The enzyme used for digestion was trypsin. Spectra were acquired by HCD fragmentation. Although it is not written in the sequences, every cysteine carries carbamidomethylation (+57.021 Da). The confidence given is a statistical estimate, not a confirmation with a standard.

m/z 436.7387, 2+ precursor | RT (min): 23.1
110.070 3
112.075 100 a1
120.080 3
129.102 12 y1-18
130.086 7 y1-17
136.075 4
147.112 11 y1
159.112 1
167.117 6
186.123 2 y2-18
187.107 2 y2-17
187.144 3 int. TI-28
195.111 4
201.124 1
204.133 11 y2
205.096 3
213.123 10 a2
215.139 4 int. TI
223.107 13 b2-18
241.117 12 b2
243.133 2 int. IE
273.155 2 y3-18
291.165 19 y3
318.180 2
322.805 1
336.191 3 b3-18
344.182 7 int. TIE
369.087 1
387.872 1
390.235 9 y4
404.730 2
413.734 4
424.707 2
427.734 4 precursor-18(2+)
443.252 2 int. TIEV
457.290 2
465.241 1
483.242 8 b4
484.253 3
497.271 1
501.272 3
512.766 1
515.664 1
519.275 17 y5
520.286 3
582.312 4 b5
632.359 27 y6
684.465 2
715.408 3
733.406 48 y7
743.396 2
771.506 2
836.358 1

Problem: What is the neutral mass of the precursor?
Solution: The m/z less the proton mass (1.00728), all multiplied by 2, is 871.463 Da.

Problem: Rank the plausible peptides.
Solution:
1. [Acetyl]-PTIEVSGK (almost certain)

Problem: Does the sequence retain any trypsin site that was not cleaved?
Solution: No, none.

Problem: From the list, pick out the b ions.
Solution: b2, b4 and b5.

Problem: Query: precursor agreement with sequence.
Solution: Calculation gives m/z 436.7398, hence an error of -2.6 ppm.

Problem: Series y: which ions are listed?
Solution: y1, y2, y3, y4, y5, y6 and y7.